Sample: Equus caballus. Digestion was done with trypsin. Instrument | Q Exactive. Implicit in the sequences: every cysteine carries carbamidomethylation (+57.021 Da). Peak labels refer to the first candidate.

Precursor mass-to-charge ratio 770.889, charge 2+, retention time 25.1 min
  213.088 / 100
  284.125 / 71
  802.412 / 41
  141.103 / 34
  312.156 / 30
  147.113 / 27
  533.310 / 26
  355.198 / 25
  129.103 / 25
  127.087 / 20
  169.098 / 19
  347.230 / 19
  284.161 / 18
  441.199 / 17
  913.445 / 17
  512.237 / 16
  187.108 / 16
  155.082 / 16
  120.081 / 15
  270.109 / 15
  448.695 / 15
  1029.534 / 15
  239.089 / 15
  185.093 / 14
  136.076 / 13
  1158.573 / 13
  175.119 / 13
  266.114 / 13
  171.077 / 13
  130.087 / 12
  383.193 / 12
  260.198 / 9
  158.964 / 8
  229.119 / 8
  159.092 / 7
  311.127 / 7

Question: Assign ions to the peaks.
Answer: 147.113: y1+ +K | 260.198: y2+ +L | 347.230: y3+ +S | 533.310: y4+ +W | 802.412: y7+ +GPD | 1029.534: y9+ +VQ | 1158.573: y10+ +E | 169.098: b2+ +AP | 284.125: b3+ +D | 383.193: b4+ +V | 512.237: b5+ +E | 129.103: y1-H2O+ | 130.087: y1-NH3+ | 913.445: y8-NH3+ | 266.114: b3-H2O+ | 141.103: a2+ | 355.198: a4+ | 127.087: GP-CO internal | 155.082: GP internal | 185.093: PD-CO internal | 213.088: PD internal | 229.119: VE internal | 270.109: GPD internal | 312.156: PDV internal | 441.199: PDVE internal | 159.092: imm(W)

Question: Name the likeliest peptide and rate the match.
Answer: APDVEVQGPDWSLK
Est. probability: 99%